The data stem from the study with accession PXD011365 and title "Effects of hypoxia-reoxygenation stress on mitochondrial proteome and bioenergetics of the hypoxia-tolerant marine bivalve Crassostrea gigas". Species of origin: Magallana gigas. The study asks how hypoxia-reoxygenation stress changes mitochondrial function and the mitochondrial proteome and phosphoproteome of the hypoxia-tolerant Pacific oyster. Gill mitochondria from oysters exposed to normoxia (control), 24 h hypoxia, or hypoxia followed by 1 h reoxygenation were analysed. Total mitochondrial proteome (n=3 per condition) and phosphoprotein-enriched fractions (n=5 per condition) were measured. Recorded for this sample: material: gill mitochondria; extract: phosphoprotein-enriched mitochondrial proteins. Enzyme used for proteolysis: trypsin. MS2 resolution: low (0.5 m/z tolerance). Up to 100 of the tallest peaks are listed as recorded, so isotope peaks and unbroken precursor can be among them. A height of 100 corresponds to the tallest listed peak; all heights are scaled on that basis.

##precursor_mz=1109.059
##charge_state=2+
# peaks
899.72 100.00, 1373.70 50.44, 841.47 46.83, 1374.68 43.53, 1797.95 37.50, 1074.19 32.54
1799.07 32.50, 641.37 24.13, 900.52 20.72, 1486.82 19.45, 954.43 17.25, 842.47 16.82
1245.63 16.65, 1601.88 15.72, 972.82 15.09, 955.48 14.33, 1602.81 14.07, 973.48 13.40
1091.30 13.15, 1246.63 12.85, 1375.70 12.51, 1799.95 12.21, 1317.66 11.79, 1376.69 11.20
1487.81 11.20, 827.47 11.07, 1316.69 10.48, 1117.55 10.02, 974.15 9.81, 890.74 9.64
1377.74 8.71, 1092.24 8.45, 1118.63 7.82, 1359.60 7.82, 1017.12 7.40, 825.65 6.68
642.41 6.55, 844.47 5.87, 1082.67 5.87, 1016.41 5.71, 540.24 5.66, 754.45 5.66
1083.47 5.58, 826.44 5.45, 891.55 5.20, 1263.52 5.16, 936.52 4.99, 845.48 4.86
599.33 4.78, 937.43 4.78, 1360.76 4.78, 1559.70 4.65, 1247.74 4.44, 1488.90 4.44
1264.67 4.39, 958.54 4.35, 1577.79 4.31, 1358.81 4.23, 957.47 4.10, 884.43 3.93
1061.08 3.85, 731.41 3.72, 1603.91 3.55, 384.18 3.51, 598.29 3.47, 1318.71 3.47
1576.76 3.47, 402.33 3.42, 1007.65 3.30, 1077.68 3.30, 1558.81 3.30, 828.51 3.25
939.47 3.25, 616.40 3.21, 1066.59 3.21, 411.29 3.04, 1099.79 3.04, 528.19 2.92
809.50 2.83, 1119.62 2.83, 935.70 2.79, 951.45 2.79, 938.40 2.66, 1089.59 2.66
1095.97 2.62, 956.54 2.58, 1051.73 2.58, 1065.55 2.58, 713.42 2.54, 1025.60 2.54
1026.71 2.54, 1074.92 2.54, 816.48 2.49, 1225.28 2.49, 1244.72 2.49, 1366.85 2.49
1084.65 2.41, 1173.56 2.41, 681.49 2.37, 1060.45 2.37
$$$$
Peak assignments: 411.29 -> y3 +TYK | 540.24 -> y4 +E | 641.37 -> y5 +T | 754.45 -> y6 +I | 841.47 -> y7 +S | 1117.55 -> y9 +YI | 1245.63 -> y10 +Q | 1316.69 -> y11 +A | 1373.70 -> y12 +G | 1486.82 -> y13 +L | 1601.88 -> y14 +D | 1797.95 -> y16 +PV | 899.72 -> y16^2 | 973.48 -> y17^2 +F | 616.40 -> b6 | 731.41 -> b7 +D | 844.47 -> b8 +L | 1263.52 -> b12 | 1576.76 -> b15 +ISI | 936.52 -> y8-H2O | 402.33 -> b4-H2O | 598.29 -> b6-H2O | 599.33 -> b6-NH3 | 713.42 -> b7-H2O | 827.47 -> b8-NH3 | 884.43 -> b9-NH3 | 1359.60 -> b13-NH3 | 1558.81 -> b15-H2O | 816.48 -> a8 | 954.43 -> y8 or b10-H2O | 642.41 -> y5 isotope | 828.51 -> b8-NH3 isotope | 842.47 -> y7 isotope | 1118.63 -> y9 isotope | 1264.67 -> b12 isotope | 1360.76 -> b13-NH3 isotope | 1374.68 -> y12 isotope | 1487.81 -> y13 isotope | 1602.81 -> y14 isotope | 1799.07 -> y16 isotope
Best candidate: ANSFPVDLGAQYISITETYK
Certainty: almost certain
Next best: none found
Elemental formula: C101H153N23O33; Monoisotopic mass: 2216.1001 Da; Explained intensity: 62%; Backbone bonds with an ion: 14 of 19; Measured neutral mass: 2216.103 Da; Residues whose order the peaks leave open: A1-S3, P5-V6, T18-K20